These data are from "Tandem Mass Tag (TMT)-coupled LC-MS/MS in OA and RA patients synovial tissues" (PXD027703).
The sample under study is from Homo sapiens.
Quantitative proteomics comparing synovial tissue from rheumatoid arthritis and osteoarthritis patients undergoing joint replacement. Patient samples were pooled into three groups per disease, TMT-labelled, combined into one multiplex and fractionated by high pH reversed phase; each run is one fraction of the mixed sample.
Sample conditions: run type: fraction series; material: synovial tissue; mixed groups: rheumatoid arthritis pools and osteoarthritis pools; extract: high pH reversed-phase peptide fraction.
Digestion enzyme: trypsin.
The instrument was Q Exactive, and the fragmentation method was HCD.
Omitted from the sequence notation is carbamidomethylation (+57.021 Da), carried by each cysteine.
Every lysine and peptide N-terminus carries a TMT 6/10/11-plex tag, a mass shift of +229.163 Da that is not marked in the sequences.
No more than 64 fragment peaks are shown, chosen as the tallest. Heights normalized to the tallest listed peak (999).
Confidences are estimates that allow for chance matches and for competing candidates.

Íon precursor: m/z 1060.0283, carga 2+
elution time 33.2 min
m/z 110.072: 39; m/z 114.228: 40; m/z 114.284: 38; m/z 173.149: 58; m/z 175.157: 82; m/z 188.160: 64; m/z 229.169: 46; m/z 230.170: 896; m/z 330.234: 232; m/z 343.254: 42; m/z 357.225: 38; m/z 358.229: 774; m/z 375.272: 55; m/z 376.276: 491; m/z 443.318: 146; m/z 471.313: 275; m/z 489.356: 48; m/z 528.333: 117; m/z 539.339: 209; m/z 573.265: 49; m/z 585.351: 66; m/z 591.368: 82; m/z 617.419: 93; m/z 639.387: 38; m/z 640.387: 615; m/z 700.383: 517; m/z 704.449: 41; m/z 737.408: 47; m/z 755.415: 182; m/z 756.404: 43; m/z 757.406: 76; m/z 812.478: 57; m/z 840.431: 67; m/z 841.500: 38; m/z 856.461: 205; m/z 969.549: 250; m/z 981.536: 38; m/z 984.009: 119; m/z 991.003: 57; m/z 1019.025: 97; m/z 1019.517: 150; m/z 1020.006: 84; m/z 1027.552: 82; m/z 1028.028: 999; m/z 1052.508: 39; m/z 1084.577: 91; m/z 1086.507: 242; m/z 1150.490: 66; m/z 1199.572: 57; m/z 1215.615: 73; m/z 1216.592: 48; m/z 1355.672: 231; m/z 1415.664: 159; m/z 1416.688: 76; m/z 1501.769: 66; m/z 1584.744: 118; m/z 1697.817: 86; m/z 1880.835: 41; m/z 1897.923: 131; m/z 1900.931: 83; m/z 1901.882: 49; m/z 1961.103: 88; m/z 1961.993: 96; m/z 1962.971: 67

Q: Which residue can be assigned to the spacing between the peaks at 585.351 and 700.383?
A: A difference of 115.032 is observed; it matches aspartate (D), residue mass 115.027.

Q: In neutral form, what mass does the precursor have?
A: Taking the proton mass 1.00728 off the m/z and then multiplying by 2 gives 2118.042 Da.

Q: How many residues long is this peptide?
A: 15 residues.

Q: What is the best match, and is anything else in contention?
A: {"QIGGDGM[+15.9949]MDITDTYK": "95%"}

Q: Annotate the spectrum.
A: 376.276: y1; 539.339: y2; 640.387: y3; 755.415: y4; 856.461: y5; 969.549: y6; 1084.577: y7; 1215.615: y8; 358.229: b1; 471.313: b2; 528.333: b3; 585.351: b4; 700.383: b5; 757.406: b6; 737.408: y4-H2O; 1355.672: y10-CH4SO; 1584.744: y13-CH4SO; 1697.817: y14-CH4SO; 1086.507: b9-CH4SO; 1415.664: b12-CH4SO; 330.234: a1; 443.318: a2; 1028.028: precursor-CH4SO++; 230.170: intact tag

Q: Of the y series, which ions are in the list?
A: y1, y2, y3, y4, y5, y6, y7 and y8.

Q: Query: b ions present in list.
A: b1, b2, b3, b4, b5 and b6.

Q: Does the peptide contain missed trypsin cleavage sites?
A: No missed cleavages.